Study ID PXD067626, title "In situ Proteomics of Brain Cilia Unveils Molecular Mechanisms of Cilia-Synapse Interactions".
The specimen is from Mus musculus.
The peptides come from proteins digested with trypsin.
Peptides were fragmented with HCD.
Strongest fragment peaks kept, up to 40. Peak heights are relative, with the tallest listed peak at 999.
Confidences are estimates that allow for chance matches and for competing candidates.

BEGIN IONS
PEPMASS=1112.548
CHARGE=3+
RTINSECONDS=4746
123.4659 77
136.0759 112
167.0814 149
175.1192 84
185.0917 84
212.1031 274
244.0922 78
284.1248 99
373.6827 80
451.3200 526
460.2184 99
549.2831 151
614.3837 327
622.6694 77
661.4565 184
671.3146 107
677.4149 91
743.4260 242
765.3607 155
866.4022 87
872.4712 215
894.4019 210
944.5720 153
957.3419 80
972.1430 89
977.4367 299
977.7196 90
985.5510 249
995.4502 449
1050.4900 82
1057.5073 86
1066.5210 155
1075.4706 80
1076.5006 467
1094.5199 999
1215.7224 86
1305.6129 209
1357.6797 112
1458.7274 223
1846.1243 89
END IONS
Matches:
  [+304.2071]-DESEETVPNPFSQLTDQELEEYK[+304.2071]: 99%
Modifications: a TMTpro tag on the N-terminus and a TMTpro tag on K23
Bond coverage: 13 of 22
Protein match: Beta-adducin (Add2, Q9QYB8)
Species: Mus musculus
Observed mass: 3334.622 Da
Fragment annotation: 451.3200 [y1] | 614.3837 [y2] | 743.4260 [y3] | 872.4712 [y4] | 985.5510 [y5] | 1357.6797 [y8] | 1458.7274 [y9] | 549.2831 [b2] | 765.3607 [b4] | 894.4019 [b5] | 995.4502 [b6] | 1094.5199 [b7] | 1305.6129 [b9] | 977.4367 [b6-H2O] | 1076.5006 [b7-H2O] | 866.4022 [a5] | 1066.5210 [a7] | 212.1031 [internal PN] | 244.0922 [internal DQ] | 460.2184 [internal PFSQ] | 671.3146 [internal PNPFSQ] | 136.0759 [imm(Y)]